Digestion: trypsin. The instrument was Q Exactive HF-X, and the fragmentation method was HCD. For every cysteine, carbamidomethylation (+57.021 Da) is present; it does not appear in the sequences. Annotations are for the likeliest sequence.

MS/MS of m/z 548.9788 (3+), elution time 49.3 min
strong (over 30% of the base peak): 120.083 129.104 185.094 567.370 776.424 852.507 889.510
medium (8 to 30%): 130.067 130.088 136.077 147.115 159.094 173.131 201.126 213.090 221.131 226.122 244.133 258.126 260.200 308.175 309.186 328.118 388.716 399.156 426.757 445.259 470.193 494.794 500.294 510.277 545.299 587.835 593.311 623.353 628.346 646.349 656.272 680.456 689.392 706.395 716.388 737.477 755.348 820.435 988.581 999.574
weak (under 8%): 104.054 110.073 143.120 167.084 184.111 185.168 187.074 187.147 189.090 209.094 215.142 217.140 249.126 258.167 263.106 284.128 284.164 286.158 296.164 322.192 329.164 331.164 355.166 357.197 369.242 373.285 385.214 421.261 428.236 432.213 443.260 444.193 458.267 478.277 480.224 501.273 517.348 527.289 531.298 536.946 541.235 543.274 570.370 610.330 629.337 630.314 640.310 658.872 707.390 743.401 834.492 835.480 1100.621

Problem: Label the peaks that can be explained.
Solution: imm(H) = 110.073 | imm(F) = 120.083 | y1-H2O = 129.104 | y1-NH3 = 130.088 | y1 = 147.115 | y3^2 = 187.147 | b2-H2O = 226.122 | b2 = 244.133 | y2 = 260.200 | internal IGH = 308.175 | b3 = 331.164 | y7^2 = 369.242 | y3 = 373.285 | internal IGHI = 421.261 | y8^2 = 426.757 | b4 = 432.213 | y9^2 = 500.294 | b5-H2O = 527.289 | b5 = 545.299 | y5 = 567.370 | b6-H2O = 628.346 | b6 = 646.349 | y6 = 680.456 | y7 = 737.477 | y8-NH3 = 835.480 | y8 = 852.507 | y9 = 999.574 | y10 = 1100.621

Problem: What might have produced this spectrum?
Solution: DKSTLTFN[Deamidated]GIGHIIK 0.99

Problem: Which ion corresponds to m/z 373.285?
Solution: m/z 373.285 represents y3, namely the last 3 residues (IIK), charge 1+.